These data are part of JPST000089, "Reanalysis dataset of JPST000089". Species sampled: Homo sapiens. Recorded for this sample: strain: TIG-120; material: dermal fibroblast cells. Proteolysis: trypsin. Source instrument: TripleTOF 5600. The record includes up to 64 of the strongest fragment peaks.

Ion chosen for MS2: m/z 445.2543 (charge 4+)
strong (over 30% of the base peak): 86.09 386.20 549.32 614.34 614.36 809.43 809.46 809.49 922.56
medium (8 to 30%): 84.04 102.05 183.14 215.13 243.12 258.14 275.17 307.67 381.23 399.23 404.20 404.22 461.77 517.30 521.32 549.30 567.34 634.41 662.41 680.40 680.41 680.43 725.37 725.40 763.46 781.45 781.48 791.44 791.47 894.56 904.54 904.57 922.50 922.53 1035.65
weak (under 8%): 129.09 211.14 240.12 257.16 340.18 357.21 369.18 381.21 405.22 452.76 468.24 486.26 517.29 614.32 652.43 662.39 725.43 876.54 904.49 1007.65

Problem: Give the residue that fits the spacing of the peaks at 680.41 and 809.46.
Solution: The distance between the peaks is 129.05, which fits the residue mass of glutamate (E), 129.04.

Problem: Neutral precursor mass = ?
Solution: 1776.988 Da, found by subtracting 1.00728 from the m/z and multiplying the difference by 4.

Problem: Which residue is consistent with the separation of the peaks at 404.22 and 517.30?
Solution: They sit 113.08 apart, and that matches leucine or isoleucine (L/I) (residue mass 113.08).

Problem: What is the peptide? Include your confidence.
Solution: EIRPALELLEPIEQK, probability 99%

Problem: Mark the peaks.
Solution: {"y2-H2O": 257.16, "y2": 275.17, "y5^2": 307.67, "b3-H2O": 381.23, "y3-H2O": 386.20, "b3": 399.23, "y3": 404.22, "b8-H2O^2": 452.76, "b8^2": 461.77, "internal PIEQ": 468.24, "y4": 517.30, "b5-H2O": 549.32, "y5": 614.34, "b6-H2O": 662.39, "b6": 680.41, "y6-H2O": 725.37, "b7-H2O": 791.44, "b7": 809.46, "b8-H2O": 904.54, "b8": 922.53}

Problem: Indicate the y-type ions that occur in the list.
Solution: y2, y3, y4 and y5.